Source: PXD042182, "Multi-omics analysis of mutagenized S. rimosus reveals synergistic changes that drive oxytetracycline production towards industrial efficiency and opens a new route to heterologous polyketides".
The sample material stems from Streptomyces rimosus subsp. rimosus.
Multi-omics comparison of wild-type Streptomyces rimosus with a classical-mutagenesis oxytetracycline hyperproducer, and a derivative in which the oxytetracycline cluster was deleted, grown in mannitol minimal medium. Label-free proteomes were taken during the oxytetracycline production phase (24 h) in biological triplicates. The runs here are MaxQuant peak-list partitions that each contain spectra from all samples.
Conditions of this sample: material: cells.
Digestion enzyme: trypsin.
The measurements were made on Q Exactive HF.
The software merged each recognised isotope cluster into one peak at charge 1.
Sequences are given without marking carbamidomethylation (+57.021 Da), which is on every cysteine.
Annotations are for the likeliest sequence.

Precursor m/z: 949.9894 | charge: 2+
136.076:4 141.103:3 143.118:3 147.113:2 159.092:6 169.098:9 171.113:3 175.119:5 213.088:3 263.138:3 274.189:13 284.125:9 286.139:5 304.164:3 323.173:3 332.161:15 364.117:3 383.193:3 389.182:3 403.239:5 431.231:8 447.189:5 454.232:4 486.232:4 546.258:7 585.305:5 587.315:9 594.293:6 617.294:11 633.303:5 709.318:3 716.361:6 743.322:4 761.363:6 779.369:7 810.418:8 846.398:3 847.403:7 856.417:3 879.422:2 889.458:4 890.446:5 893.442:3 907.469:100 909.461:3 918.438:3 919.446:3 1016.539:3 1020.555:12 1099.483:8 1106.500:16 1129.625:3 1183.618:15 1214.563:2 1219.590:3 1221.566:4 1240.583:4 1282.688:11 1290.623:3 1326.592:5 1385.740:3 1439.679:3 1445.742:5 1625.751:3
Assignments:
y1: 147.113
y4: 585.305
y6: 810.418
y7: 907.469
y8: 1020.555
y9: 1183.618
y10: 1282.688
y11: 1445.742
b2: 171.113
b3: 286.139
b4: 383.193
b5: 454.232
b6: 617.294
b7: 716.361
b8: 879.422
y7-NH3: 890.446
y14-NH3++: 856.417
a2: 143.118
int. PA-CO: 141.103
int. PA: 169.098
int. DP: 213.088
int. YV: 263.138
int. DPA: 284.125
int. PPQ: 323.173
int. PAY: 332.161
int. PQY: 389.182
int. PAYV: 431.231
int. DPAY: 447.189
int. PPQY: 486.232
int. PAYVY: 594.293
int. PPQYF: 633.303
int. PPQYFQ: 761.363
Imm-Y: 136.076
Proposed sequence: AVDPAYVYLPPQYFQK
Estimated probability: 0.99
Modified residues: none
Molecular formula: C93H131N19O24
From protein: Esterase (SRIMR7_14750, A0ABY3Z4L6)
Taxon: Streptomyces rimosus
Measured neutral mass: 1897.964 Da